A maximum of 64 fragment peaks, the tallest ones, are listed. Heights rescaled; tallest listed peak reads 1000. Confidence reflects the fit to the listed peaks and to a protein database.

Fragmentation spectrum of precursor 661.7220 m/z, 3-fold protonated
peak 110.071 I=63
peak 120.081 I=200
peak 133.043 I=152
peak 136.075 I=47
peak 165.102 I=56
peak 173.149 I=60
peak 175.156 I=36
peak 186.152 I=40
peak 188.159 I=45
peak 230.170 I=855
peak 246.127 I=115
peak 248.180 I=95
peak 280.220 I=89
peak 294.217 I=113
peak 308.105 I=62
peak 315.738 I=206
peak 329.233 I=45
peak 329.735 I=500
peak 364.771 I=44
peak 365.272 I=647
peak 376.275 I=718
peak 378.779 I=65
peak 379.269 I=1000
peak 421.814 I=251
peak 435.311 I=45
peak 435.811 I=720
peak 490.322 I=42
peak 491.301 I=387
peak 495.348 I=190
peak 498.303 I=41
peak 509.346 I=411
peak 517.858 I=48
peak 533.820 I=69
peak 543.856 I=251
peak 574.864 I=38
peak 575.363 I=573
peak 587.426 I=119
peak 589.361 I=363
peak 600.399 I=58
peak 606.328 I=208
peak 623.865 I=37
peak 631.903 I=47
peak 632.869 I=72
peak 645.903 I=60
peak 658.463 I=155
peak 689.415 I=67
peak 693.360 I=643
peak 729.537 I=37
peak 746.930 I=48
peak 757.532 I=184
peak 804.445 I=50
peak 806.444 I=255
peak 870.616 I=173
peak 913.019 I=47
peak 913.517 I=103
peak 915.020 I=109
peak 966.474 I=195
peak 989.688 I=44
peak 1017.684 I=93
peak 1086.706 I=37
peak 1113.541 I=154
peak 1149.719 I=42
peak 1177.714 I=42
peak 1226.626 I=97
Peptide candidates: {"[+229.1629]-K[+229.1629]AVLFC[+57.0215]LSDDK[+229.1629]": "confident"}
Precursor mass error: -1.9 ppm
Share of listed intensity explained: 69%
Backbone bonds with an ion: 10 of 10
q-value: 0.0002
Protein: Cofilin-2 (Cfl2, P45591)
Protein positions: 34-44
Protein's organism: Mus musculus
Residues the ladder does not order: none
Peak assignments: 120.081 imm F | 133.043 imm C(cam) | 230.170 whole tag | 294.217 b1++ | 308.105 internal FC[+57.0215] | 329.735 b2++ | 376.275 y1 | 379.269 b3++ | 435.811 b4++ | 491.301 y2 | 509.346 b5++ | 587.426 b1 | 589.361 b6++ | 606.328 y3 | 645.903 b7++ | 658.463 b2 | 689.415 b8++ | 693.360 y4 | 729.537 a3 | 746.930 b9++ | 757.532 b3 | 804.445 b10++ | 806.444 y5 | 870.616 b4 | 966.474 y6 | 989.688 a5 | 1017.684 b5 | 1113.541 y7 | 1149.719 a6 | 1177.714 b6 | 1226.626 y8

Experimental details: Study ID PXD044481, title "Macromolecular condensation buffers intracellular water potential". Sample: Mus musculus. Sample conditions: material: primary lung fibroblasts; tmt channels: control, hypoosmotic, hyperosmotic, low temperature, high temperature (duplicates) mixed in one run. Enzymatic digestion was performed using trypsin. Spectra from Q Exactive, fragmentation method HCD.